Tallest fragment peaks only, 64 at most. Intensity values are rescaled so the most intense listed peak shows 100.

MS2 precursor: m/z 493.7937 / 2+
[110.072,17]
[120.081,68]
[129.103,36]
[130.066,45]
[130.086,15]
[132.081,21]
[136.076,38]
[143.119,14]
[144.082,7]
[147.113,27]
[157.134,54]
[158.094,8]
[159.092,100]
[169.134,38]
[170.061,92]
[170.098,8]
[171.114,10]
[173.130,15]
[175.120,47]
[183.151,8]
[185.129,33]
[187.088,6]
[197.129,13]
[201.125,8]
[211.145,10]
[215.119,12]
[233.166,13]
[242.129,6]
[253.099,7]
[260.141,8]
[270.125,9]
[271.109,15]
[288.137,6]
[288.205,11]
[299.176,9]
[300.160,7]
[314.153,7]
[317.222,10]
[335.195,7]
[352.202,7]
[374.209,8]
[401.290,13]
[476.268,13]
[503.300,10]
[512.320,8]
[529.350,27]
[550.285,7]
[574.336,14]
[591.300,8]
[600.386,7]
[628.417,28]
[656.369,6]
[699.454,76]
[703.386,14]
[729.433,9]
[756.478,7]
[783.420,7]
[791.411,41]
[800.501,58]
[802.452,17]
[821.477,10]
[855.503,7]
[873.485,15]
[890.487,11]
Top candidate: WTAVQLLR - 0.99
Modifications: none; Molecular formula: C46H75N13O11; Calculated mass: 985.5709 Da; Precursor error: +2.0 ppm; Neutral mass: 985.573 Da; Order not fixed by the main ion series: none
Peak assignments: 158.094 (y1-NH3) | 159.092 (W immonium) | 175.120 (y1) | 260.141 (a2) | 270.125 (b2-H2O) | 288.137 (b2) | 288.205 (y2) | 299.176 (int. AVQ) | 401.290 (y3) | 512.320 (y4-NH3) | 529.350 (y4) | 628.417 (y5) | 699.454 (y6) | 800.501 (y7)
Apparently also in the isolation window: LAVEAWGLK (2+, m/z 493.79): 147.113 (y1) | 185.129 (b2) | 317.222 (y3) | 503.300 (y4) | 574.336 (y5) | 703.386 (y6) | 802.452 (y7) | 873.485 (y8)

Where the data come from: The digest was prepared with trypsin. Note that fragmentation was by HCD.